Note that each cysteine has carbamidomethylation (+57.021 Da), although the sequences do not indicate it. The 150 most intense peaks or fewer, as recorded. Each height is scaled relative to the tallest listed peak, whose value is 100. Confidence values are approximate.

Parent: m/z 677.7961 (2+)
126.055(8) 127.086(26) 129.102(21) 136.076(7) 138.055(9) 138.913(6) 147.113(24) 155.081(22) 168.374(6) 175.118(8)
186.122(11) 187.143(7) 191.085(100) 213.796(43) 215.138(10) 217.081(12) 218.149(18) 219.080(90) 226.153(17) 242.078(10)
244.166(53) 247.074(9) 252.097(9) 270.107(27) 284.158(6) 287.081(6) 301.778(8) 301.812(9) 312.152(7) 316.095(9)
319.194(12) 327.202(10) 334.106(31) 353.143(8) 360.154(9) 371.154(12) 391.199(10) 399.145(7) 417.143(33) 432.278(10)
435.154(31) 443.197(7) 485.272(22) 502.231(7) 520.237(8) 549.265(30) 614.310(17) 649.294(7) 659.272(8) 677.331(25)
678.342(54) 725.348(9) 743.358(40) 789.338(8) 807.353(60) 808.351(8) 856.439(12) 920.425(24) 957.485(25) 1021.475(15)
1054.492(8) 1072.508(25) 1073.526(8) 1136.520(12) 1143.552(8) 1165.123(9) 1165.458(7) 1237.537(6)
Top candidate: unidentified
Measured neutral mass: 1353.578 Da

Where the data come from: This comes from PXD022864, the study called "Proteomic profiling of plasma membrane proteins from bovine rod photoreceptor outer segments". Species listed for the study: Bos taurus and Mus musculus. Sample conditions: material: retina serial section; section number: 2. The digesting enzyme was trypsin. Acquisition details: instrument Q Exactive HF, fragmentation HCD.